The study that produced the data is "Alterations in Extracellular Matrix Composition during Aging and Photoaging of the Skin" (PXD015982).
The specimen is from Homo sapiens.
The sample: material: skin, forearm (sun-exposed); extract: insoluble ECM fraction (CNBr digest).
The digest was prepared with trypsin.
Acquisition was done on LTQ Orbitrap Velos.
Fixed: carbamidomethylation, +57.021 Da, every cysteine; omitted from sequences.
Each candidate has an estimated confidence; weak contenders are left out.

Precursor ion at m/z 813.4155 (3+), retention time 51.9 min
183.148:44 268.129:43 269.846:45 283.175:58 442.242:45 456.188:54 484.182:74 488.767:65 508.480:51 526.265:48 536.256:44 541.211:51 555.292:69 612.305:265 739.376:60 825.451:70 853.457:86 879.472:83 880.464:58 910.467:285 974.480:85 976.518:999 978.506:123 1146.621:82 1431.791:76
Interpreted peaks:
442.242  y4
555.292  y5
612.305  y6
879.472  y9
976.518  y10
488.767  y10++
1146.621  y12
978.506  y21++
268.129  b3
283.175  int(PGK)
Rank 1: GPP(ox)GSAGAPGKDGLNGLPGPIGP(ox)P(ox)GPR
P(correct): 30%
Neutral mass: 2437.225 Da